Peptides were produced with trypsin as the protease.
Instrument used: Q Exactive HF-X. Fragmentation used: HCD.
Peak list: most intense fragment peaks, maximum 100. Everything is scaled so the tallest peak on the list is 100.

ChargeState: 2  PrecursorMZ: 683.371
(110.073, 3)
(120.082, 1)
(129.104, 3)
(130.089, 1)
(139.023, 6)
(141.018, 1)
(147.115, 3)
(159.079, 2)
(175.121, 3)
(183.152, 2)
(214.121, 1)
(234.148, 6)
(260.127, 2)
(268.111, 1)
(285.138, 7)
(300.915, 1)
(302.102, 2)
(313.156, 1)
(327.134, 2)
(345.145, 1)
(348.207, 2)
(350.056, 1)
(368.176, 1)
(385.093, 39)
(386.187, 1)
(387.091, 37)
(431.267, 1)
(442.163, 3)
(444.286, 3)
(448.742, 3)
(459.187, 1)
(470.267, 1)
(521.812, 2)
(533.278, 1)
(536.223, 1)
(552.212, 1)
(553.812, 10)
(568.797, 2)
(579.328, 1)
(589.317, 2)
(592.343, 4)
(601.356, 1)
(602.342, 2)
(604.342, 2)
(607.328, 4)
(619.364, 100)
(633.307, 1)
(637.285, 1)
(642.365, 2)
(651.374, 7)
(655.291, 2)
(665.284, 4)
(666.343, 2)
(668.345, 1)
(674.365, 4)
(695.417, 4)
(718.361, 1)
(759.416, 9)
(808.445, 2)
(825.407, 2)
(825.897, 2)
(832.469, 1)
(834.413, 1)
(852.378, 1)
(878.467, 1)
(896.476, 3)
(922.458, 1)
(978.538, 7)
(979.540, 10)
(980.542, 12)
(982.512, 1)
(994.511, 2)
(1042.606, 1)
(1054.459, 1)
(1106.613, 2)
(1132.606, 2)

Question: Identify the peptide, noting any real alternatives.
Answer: TGTPIHPM[Oxidation]APLSK
Confidence in the match: 0.95
Next best: TGTPIHPMSPLSK (0.05)

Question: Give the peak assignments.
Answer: {"y_10(2+)": 553.81, "y_7": 759.42, "precursor-64(2+)": 651.37, "y_2": 234.15, "precursor-18(2+)": 674.37, "b_6": 607.33, "y_7-64": 695.42, "immonium H": 110.07, "y_1": 147.12, "y_1-18": 129.10, "y_8": 896.48, "y_4": 444.29, "y_8(2+)": 448.74, "y_10-64(2+)": 521.81, "y_10": 1106.61, "b_3": 260.13, "b_6-18": 589.32, "b_2": 159.08, "y_11(2+)": 604.34, "b_11": 1132.61, "a_6": 579.33, "b_5": 470.27, "y_1-17": 130.09, "b_9": 922.46, "y_8-18": 878.47}

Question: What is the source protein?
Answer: Gluconokinase (gntK, A0AB35G0H5, Leuconostoc gelidum), residues 126 to 138; the same sequence is also encoded elsewhere (other genes: 2).

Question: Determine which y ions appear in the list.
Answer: y1, y2, y4, y7, y8, y10 and y11.

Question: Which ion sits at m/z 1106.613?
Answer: Identity of m/z 1106.613: y_10 - the last 10 residues (PIHPMAPLSK), charge 1+.

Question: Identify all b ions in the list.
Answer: b2, b3, b5, b6, b9 and b11.